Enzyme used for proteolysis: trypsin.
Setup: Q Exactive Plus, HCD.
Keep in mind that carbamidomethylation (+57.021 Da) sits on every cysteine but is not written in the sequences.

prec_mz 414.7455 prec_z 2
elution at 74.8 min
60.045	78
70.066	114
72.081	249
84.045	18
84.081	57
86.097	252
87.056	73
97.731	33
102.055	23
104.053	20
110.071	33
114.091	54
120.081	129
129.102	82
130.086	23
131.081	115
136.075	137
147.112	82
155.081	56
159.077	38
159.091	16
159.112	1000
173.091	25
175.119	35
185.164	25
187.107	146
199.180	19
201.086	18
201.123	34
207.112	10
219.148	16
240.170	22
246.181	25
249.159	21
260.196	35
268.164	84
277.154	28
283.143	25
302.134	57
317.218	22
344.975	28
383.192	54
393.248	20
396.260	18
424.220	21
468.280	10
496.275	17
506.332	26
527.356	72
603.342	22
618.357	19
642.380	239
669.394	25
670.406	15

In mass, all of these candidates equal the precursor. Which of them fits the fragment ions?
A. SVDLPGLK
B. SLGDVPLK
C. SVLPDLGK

Candidate A: SVDLPGLK. b and y ions matched: 7 for A, 3 for B and 4 for C.

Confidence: 99%
Marked peaks: 60.045: a1+ | 70.066: immonium P | 72.081: immonium V | 84.081: immonium K-NH3 | 86.097: immonium L/I | 129.102: y1-H2O+ | 130.086: y1-NH3+ | 147.112: y1+ | 155.081: PG internal | 159.112: a2+ | 187.107: b2+ | 260.196: y2+ | 268.164: LPG internal | 302.134: b3+ | 317.218: y3+ | 383.192: DLPG internal | 396.260: y4-H2O+ | 527.356: y5+ | 642.380: y6+